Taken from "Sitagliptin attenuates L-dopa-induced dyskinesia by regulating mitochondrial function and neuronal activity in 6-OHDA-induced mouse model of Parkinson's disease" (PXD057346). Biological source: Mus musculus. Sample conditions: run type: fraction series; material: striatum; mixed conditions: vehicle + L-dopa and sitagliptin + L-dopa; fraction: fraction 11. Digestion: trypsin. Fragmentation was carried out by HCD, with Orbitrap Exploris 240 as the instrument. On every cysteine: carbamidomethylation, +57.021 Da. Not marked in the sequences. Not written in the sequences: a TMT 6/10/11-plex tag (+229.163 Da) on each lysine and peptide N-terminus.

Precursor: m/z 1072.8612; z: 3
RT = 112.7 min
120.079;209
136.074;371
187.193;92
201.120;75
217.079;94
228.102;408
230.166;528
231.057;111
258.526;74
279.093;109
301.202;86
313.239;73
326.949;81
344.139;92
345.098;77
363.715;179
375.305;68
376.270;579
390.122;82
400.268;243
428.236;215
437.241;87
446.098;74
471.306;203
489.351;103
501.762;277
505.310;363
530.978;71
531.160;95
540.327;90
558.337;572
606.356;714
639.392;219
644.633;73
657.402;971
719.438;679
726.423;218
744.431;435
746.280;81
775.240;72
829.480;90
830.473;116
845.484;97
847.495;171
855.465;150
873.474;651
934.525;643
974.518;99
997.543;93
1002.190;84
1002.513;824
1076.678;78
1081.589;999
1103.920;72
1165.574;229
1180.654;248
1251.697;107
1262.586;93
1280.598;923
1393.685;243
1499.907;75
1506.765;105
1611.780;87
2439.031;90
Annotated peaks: 376.27 y1 | 505.31 y2 | 606.36 y3 | 719.44 y4 | 847.50 y5 | 934.53 y6 | 1081.59 y7 | 1180.65 y8 | 1251.70 y9 | 301.20 b1 | 400.27 b2 | 471.31 b3 | 558.34 b4 | 657.40 b5 | 744.43 b6 | 873.47 b7 | 1002.51 b8 | 1165.57 b9 | 1280.60 b10 | 1393.69 b11 | 1506.77 b12 | 829.48 y5-18 | 830.47 y5-17 | 540.33 b4-18 | 639.39 b5-18 | 726.42 b6-18 | 855.47 b7-18 | 1262.59 b10-18 | 845.48 a7 | 974.52 a8 | 217.08 internal SE | 231.06 internal DD | 279.09 internal YD | 344.14 internal LDD | 345.10 internal DDGG | 120.08 imm(F) | 136.07 imm(Y) | 230.17 intact tag
Peptide: AVASVSEEYDLLDDGGDAVFSQLTEK, secure
Molecular formula: C135[13C]8H224N30[15N]2O51 | Calculated mass: 3215.6127 Da | Backbone bonds with an ion: 21 of 25 | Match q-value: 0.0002 | Protein: 3'-5' RNA helicase YTHDC2 (Ythdc2, B2RR83) | Protein positions: 446-471 | Taxon: Mus musculus | Observed mass: 3215.562 Da